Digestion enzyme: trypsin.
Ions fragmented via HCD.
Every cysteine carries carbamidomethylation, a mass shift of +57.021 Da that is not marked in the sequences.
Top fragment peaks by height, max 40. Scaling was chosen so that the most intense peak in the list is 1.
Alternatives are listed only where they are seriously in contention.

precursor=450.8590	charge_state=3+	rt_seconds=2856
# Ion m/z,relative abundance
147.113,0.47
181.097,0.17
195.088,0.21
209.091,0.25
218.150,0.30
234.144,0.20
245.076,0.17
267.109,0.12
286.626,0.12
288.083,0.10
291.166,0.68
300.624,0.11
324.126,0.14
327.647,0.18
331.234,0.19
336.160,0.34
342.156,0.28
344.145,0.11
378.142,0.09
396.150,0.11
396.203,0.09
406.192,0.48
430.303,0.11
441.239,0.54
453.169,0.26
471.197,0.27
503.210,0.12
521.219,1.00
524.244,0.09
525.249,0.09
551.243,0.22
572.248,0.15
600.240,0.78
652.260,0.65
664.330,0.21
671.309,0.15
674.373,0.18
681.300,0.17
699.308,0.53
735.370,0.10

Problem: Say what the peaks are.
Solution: 147.11: y(1) +K | 234.14: y(2) +S | 291.17: y(3) +G | 406.19: y(4) +D | 521.22: y(5) +D | 652.26: y(6) +M | 342.16: b(3) +FGH | 471.20: b(4) +E | 600.24: b(5) +E | 300.62: b(5)++ | 699.31: b(6) +V | 195.09: y(4)-NH3++ | 503.21: y(5)-H2O | 681.30: b(6)-H2O | 572.25: a(5) | 671.31: a(6) | 267.11: internal HE | 288.08: internal DDG | 378.14: internal HEE-H2O | 396.15: internal HEE | 453.17: internal GHEE

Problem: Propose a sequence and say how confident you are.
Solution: FGHEEVMDDGSK 99%